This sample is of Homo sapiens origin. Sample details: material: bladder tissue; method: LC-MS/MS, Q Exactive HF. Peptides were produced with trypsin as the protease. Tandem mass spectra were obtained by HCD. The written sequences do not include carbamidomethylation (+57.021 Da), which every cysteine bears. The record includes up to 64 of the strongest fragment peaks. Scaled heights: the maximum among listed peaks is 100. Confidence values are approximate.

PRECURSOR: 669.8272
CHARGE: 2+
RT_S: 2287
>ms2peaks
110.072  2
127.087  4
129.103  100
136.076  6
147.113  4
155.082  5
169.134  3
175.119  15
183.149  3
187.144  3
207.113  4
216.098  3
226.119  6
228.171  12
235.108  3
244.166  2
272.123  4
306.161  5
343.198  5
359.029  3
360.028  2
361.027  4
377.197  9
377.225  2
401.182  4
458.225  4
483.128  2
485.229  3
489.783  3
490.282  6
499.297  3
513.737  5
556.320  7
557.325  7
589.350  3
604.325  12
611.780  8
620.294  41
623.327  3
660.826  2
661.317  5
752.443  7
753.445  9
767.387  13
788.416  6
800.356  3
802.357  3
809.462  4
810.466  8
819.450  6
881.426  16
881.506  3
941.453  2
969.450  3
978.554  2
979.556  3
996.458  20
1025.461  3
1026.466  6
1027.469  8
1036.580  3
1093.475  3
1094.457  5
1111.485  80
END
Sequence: VKDDNYNLAMR
Estimated confidence: high, 99%
Modifications: none | Calculated mass: 1337.6398 Da | Error: +0.0 ppm | Explained intensity: 49% | Taxon: Homo sapiens | Precursor neutral mass: 1337.640 Da
Fragment assignments: imm(Y) = 136.08; y1 = 175.12; b2 = 228.17; y2 = 306.16; b3 = 343.20; y3 = 377.20; b4 = 458.23; y4 = 490.28; y5 = 604.33; y10-NH3²⁺ = 611.78; y10²⁺ = 620.29; parent-H2O²⁺ = 660.83; parent-NH3²⁺ = 661.32; y6 = 767.39; y7 = 881.43; y8 = 996.46; y9-H2O = 1093.48; y9-NH3 = 1094.46; y9 = 1111.49